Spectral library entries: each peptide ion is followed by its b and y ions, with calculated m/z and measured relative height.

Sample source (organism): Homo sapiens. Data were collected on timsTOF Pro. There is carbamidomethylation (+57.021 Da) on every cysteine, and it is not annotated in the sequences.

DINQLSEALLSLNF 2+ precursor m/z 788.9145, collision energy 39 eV
(343.161;0.73) b3 / (471.220;0.85) b4 / (480.245;0.74) y4 / (584.304;1.00) b5 / (871.416;0.68) b8 /
(984.500;0.93) b9 / (1097.584;0.62) b10

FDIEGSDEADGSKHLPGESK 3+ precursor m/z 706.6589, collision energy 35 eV
(263.103;0.17) b2 / (363.187;0.76) y3 / (376.187;0.56) b3 / (420.209;0.49) y4 / (517.262;0.73) y5 /
(630.346;0.69) y6 / (767.405;0.54) y7 / (807.374;0.74) y16++ / (871.895;0.86) y17++ / (895.500;0.36) y8 /
(928.437;0.64) y18++ / (985.951;0.53) y19++ / (986.432;1.00) b19++ / (1613.740;0.42) y16

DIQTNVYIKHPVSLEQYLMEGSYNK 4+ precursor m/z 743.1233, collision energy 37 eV
(261.156;1.00) y2 / (357.177;0.51) b3 / (458.225;0.54) b4 / (511.251;0.58) y4 / (568.273;0.56) y5 /
(572.267;0.92) b5 / (671.336;0.61) b6 / (697.315;0.67) y6 / (828.356;0.38) y7 / (834.399;0.34) b7 /
(869.462;0.58) b15++ / (933.491;0.72) b16++ / (941.440;0.51) y8 / (1015.023;0.61) b17++ / (1104.503;0.39) y9 /
(1361.604;0.77) y11 / (1495.790;0.58) b13

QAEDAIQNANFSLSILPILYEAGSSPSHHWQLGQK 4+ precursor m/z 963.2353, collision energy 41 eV
(445.277;0.54) y4 / (515.210;0.73) b5 / (759.415;0.25) y6 / (824.895;1.00) y15++ / (906.427;0.68) y16++ /
(941.432;0.77) b9 / (962.969;0.57) y17++ / (1068.037;0.71) y19++ / (1289.576;0.35) b12

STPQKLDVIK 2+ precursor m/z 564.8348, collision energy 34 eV
(587.376;0.87) y5 / (715.471;0.80) y6 / (770.404;0.63) b7 / (843.530;0.82) y7 / (869.473;1.00) b8 /
(940.583;0.68) y8

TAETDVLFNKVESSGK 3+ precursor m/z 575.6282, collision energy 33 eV
(378.198;0.77) y4 / (498.261;0.38) y9++ / (507.241;0.28) y5 / (604.338;0.56) y11++ / (606.309;0.42) y6 /
(661.851;1.00) y12++ / (734.404;0.29) y7 / (776.896;0.46) y14++ / (848.447;0.52) y8 / (995.516;0.41) y9 /
(1108.600;0.44) y10 / (1207.668;0.05) y11 / (1322.695;0.23) y12

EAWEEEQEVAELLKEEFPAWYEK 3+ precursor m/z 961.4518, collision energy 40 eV
(387.166;0.98) b3 / (439.219;0.87) y3 / (516.209;0.96) b4 / (645.251;0.66) b5 / (774.294;0.19) b6 /
(793.388;0.09) y6 / (841.427;0.82) y13++ / (876.946;1.00) y14++ / (907.428;0.62) b15++ / (926.480;0.83) y15++ /
(940.456;0.29) y7 / (1031.395;0.77) b8 / (1069.499;0.46) y8 / (1119.552;0.97) y18++ / (1184.073;0.96) y19++ /
(1198.542;0.70) y9 / (1248.594;0.18) y20++ / (1330.543;0.65) b11 / (1556.712;0.25) b13

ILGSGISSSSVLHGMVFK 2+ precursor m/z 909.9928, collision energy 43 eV
(284.197;1.00) b3 / (393.250;0.71) y3 / (524.290;0.87) y4 / (541.334;0.49) b6 / (628.366;0.71) b7 /
(718.370;0.53) y6 / (802.430;0.22) b9 / (930.523;0.29) y8 / (1104.587;0.44) y10 / (1191.619;0.26) y11 /
(1278.651;0.39) y12 / (1426.736;0.08) b15

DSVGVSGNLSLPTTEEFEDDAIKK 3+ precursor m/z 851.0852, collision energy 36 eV
(302.135;1.00) b3 / (345.195;0.22) y6++ / (359.156;0.42) b4 / (458.225;0.39) b5 / (545.257;0.40) b6 /
(547.772;0.60) y9++ / (574.356;0.61) y5 / (689.383;0.27) y6 / (829.405;0.10) b9 / (861.925;0.47) y15++ /
(965.494;0.07) y8 / (975.489;0.31) y17++ / (1004.000;0.48) y18++ / (1029.521;0.28) b11 / (1047.516;0.70) y19++ /
(1094.536;0.05) y9 / (1125.560;0.33) y21++ / (1126.574;0.24) b12